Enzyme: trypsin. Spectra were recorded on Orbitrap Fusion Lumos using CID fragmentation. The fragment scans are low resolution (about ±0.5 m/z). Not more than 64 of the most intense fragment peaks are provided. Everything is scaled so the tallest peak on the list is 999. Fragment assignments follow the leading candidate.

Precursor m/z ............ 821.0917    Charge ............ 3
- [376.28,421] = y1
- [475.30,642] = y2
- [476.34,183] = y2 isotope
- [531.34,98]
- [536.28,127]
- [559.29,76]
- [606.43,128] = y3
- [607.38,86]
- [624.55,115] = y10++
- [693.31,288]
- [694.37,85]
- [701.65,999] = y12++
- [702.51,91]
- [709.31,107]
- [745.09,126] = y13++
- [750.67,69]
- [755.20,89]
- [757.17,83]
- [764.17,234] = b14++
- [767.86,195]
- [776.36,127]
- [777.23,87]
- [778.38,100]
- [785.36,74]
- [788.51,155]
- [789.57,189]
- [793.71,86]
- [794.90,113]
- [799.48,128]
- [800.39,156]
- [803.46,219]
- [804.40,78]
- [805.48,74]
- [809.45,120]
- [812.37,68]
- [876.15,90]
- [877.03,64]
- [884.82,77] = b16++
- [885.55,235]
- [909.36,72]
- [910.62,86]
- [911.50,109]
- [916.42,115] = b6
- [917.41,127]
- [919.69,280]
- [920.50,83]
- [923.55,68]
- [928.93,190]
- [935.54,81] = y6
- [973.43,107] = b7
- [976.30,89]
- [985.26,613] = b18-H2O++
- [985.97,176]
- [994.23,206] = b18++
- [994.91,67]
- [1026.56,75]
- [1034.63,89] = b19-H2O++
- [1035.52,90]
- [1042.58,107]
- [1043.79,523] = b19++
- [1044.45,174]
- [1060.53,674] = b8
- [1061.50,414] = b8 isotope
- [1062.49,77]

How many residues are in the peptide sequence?
20 residues long.

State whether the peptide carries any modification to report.
Yes, specifically a TMT 6/10/11-plex tag on the N-terminus and a TMT 6/10/11-plex tag on K20.

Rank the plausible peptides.
[TMT6plex]-TEEAQQGSPGPSGALESMVK[TMT6plex] - 99%

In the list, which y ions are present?
y1, y2, y3, y6, y10, y12 and y13.

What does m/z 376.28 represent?
m/z 376.28 corresponds to y1, i.e. the last residue (K), charge 1+.

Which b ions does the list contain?
b6, b7, b8, b14, b16, b18 and b19.

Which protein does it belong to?
Kinesin family member 13B (Kif13b, A0A286YCV9), residues 1505 to 1524.